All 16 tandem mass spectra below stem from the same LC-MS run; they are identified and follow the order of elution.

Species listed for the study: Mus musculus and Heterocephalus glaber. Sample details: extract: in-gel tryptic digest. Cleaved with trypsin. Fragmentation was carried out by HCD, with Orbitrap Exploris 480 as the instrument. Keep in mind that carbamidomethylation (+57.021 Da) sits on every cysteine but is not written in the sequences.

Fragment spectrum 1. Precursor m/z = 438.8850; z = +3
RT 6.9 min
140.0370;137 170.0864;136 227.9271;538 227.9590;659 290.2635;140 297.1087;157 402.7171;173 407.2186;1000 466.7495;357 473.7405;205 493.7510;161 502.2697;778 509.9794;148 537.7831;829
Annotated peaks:
402.7171 y6 2+
466.7495 y7 2+
502.2697 y8 2+
537.7831 y9 2+
493.7510 y8-NH3 2+
Putative IDs: {"[-17.0265]-QEAAQSRREEK": "very likely, 90%"}
Precursor mass error: +0.6 ppm; Residues the ladder does not order: Q1-E2, S6-K11

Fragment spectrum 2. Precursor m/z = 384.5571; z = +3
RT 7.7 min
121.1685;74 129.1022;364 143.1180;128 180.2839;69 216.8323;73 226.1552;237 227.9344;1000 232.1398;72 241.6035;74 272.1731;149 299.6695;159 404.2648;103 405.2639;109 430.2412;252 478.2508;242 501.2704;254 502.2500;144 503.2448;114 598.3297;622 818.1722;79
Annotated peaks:
272.1731 y2
430.2412 y4
501.2704 y5
598.3297 y6
299.6695 y6 2+
Putative IDs: {"KAEPKPASAPR": "very likely, 90%"}
Precursor mass error: +3.1 ppm; Residues the ladder does not order: K1-K5, S8-A9, P10-R11

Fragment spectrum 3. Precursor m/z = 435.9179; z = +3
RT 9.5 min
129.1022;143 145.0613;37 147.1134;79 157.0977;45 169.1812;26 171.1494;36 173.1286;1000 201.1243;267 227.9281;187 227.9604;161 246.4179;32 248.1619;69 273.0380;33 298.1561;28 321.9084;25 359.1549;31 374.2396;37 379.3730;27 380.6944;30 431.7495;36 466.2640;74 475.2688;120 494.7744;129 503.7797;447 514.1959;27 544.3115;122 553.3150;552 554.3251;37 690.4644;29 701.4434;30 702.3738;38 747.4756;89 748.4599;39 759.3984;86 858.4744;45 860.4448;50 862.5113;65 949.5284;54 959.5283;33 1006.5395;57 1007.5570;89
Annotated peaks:
147.1134 y1
248.1619 y2
690.4644 y6
747.4756 y7
374.2396 y7 2+
862.5113 y8
431.7495 y8 2+
949.5284 y9
475.2688 y9 2+
1006.5395 y10
503.7797 y10 2+
553.3150 y11 2+
201.1243 b2
959.5283 b10
129.1022 y1-H2O
466.2640 y9-H2O 2+
494.7744 y10-H2O 2+
544.3115 y11-H2O 2+
173.1286 a2
145.0613 int(GS)
157.0977 int(VG)
359.1549 int(VGSD)
Putative IDs: {"TVVGSDGSKKVTK": "near certain, 99%"}
Precursor mass error: +1.4 ppm; Residues the ladder does not order: T1-V2, S8-K10

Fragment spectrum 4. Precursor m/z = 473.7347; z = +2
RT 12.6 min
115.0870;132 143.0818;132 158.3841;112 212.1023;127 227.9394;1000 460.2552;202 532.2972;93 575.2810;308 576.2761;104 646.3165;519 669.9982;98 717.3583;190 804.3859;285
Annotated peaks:
460.2552 y4
575.2810 y5
646.3165 y6
717.3583 y7
804.3859 y8
143.0818 b2
212.1023 b3-H2O
115.0870 a2
Putative IDs: {"AASAADVEGR": "near certain, 99%"}
Precursor mass error: +3.5 ppm; Residues the ladder does not order: V7-R10

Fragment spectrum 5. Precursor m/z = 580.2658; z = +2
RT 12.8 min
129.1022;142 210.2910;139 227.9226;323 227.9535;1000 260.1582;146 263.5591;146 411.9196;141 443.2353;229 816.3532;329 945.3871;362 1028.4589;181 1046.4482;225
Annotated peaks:
443.2353 y4
816.3532 y7
945.3871 y8
1046.4482 y9
Putative IDs: {"LTEDEEGNPR": "very likely, 90%"}
Precursor mass error: +1.5 ppm; Residues the ladder does not order: D4-E6, G7-R10

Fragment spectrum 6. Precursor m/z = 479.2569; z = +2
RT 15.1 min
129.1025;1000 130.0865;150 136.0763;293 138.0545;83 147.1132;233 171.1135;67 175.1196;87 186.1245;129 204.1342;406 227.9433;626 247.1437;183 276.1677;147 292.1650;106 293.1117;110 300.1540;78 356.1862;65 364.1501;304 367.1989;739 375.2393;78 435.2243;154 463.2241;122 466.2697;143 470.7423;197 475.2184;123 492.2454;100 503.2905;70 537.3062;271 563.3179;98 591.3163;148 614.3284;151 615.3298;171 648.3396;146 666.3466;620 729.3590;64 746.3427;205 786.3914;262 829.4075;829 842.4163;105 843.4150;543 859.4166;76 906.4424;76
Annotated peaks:
147.1132 y1
204.1342 y2
367.1989 y3
466.2697 y4
537.3062 y5
666.3466 y6
829.4075 y7
292.1650 b2
492.2454 b4
591.3163 b5
129.1025 y1-H2O
130.0865 y1-NH3
186.1245 y2-H2O
648.3396 y6-H2O
475.2184 b4-NH3
563.3179 a5
470.7423 precursor-NH3 2+
171.1135 int(AV)
293.1117 int(YE)
300.1540 int(EAV)
364.1501 int(YEA)
136.0763 imm Y
Putative IDs: {"KYEAVYGK": "near certain, 99%"}
Precursor mass error: +2.6 ppm; Residues the ladder does not order: none

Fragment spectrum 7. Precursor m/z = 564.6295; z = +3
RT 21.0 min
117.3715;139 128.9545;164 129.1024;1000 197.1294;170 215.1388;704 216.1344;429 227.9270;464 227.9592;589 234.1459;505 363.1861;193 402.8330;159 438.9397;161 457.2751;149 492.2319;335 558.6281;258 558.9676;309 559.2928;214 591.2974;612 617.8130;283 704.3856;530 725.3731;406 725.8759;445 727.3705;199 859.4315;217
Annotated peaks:
234.1459 y2
363.1861 y3
492.2319 y4
591.2974 y5
704.3856 y6
617.8130 y11 2+
725.3731 y13 2+
129.1024 y1-H2O
216.1344 y2-H2O
727.3705 b7-H2O
215.1388 a2
558.6281 precursor-H2O 3+
558.9676 precursor-H2O 3+ 13C
725.8759 y13 2+ 13C
Putative IDs: {"ELSKTGEDKLVEESK": "near certain, 99%"}
Precursor mass error: +2.5 ppm; Residues the ladder does not order: E1-L2, S3-K4, T5-K9, S14-K15

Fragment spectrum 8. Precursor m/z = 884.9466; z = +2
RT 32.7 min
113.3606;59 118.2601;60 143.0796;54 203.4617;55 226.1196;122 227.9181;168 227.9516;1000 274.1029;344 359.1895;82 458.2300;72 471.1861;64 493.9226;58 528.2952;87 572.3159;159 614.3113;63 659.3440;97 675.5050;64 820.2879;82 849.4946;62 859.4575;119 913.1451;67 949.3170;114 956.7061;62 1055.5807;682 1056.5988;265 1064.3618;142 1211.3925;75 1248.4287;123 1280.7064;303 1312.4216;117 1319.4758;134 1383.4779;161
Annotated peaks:
572.3159 y6
659.3440 y7
859.4575 y9
1055.5807 y11
528.2952 y11 2+
1280.7064 y13
274.1029 b3
458.2300 y5-NH3
471.1861 b5-H2O
Putative IDs: {"TDGTNPQPVSLSPGGVSR": "very likely, 90%"}
Precursor mass error: +2.0 ppm; Residues the ladder does not order: T1-G3, T4-N5, P6-Q7, P8-V9, S10-L11, P13-R18

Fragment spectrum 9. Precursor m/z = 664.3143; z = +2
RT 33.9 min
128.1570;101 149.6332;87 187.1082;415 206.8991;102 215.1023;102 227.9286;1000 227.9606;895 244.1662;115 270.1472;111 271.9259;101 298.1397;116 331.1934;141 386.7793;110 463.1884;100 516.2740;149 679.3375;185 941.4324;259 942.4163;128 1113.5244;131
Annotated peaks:
244.1662 y2
331.1934 y3
516.2740 y5
679.3375 y6
941.4324 y8
1113.5244 y10
215.1023 b2
298.1397 b3-H2O
187.1082 a2
Putative IDs: {"DVTADFYGQSPK": "near certain, 99%"}
Precursor mass error: +3.7 ppm; Residues the ladder does not order: D1-V2, T3-A4, D5-F6, G8-Q9, P11-K12

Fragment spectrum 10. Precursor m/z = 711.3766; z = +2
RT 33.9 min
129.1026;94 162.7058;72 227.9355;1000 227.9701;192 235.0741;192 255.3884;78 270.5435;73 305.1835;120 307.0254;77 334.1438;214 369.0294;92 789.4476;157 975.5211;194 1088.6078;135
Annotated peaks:
305.1835 y3
789.4476 y8
975.5211 y9
1088.6078 y10
235.0741 b2
334.1438 b3
129.1026 y1-H2O
Putative IDs: {"M[+15.9949]SVIWDKAVATGK": "very likely, 90%"}
Precursor mass error: +0.1 ppm; Residues the ladder does not order: M1-S2, D6-A10, T11-K13

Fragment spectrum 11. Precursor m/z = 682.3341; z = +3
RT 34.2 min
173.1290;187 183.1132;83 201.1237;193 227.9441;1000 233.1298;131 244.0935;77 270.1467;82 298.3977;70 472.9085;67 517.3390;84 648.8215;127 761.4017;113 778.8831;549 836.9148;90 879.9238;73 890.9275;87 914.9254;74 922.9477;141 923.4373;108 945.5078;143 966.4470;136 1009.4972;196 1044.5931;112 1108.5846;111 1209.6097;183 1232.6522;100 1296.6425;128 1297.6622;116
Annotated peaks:
517.3390 y4
761.4017 y6
1009.4972 y8
1108.5846 y9
1209.6097 y10
1296.6425 y11
648.8215 y11 2+
778.8831 y13 2+
922.9477 y16 2+
966.4470 y17 2+
201.1237 b2
1232.6522 y11-CH4SO
183.1132 b2-H2O
270.1467 b3-H2O
173.1290 a2
Putative IDs: {"ISSSNPYSTVTM[+15.9949]DELRTK": "near certain, 99%"}
Precursor mass error: +1.1 ppm; Residues the ladder does not order: S3-N5, P6-Y7, T11-M12, D13-E14, L15-K18

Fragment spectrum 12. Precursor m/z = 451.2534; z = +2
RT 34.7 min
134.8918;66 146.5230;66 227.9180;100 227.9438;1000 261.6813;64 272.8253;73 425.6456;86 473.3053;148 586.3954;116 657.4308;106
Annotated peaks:
473.3053 y4
586.3954 y5
657.4308 y6
Putative IDs: {"EDALNLVK": "very likely, 90%"}
Precursor mass error: +0.7 ppm; Residues the ladder does not order: E1-D2, N5-K8

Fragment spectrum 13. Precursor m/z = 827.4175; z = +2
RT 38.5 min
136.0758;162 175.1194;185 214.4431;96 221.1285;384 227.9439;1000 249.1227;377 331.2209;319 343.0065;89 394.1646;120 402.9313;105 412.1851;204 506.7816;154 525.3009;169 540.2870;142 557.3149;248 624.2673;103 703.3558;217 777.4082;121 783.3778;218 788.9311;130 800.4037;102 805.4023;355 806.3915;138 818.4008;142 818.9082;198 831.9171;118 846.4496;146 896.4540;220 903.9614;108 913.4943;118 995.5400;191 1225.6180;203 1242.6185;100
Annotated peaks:
175.1194 y1
331.2209 y2
557.3149 y4
800.4037 y6
913.4943 y7
506.7816 y8 2+
703.3558 y11 2+
249.1227 b2
412.1851 b3
540.2870 y4-NH3
783.3778 y6-NH3
896.4540 y7-NH3
995.5400 y8-NH3
1225.6180 y10-NH3
624.2673 b5-H2O
221.1285 a2
818.4008 precursor-H2O 2+
818.9082 precursor-NH3 2+
394.1646 int(YTE)
136.0758 imm Y
Putative IDs: {"TFYTEVLNEPERR": "near certain, 99%"}
Precursor mass error: +2.8 ppm; Residues the ladder does not order: T1-F2, T4-E5, N8-E9, P10-E11

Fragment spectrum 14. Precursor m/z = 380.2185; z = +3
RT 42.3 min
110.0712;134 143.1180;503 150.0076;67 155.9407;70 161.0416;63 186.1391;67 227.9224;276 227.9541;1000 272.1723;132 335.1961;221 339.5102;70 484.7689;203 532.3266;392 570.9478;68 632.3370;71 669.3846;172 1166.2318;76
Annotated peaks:
272.1723 y2
532.3266 y4
669.3846 y5
335.1961 y5 2+
484.7689 y8 2+
143.1180 a2
110.0712 imm H
Putative IDs: {"GLGELHFLPR": "very likely, 90%"}
Precursor mass error: +3.7 ppm; Residues the ladder does not order: G1-L2, G3-L5, F7-L8, P9-R10

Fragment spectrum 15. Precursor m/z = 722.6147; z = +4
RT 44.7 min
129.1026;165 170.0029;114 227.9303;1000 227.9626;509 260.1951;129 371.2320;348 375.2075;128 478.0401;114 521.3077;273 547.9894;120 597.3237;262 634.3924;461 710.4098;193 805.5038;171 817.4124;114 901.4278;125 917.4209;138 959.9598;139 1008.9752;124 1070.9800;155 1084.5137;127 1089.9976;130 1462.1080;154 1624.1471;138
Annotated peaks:
260.1951 y2
521.3077 y4
634.3924 y5
817.4124 y15 2+
371.2320 b3
597.3237 b5
710.4098 b6
1084.5137 b10
1070.9800 b21 2+
129.1026 y1-H2O
Putative IDs: {"KIEPELDGSDAVTSHDSSTNGLINFIK": "very likely, 90%"}
Precursor mass error: +1.7 ppm; Residues the ladder does not order: K1-E3, P4-E5, D7-D10, A11-V12, T13-G21, N24-F25, I26-K27

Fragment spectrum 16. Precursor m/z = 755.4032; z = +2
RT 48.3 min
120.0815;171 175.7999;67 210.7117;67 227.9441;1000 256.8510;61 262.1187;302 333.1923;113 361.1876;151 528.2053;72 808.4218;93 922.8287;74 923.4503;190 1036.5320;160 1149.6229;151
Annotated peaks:
808.4218 y7
923.4503 y8
1036.5320 y9
1149.6229 y10
262.1187 b3
361.1876 b4
333.1923 a4
120.0815 imm F
Putative IDs: {"GGFVLLDGETFQVK": "very likely, 90%"}
Precursor mass error: +2.9 ppm; Residues the ladder does not order: G1-F3, G8-K14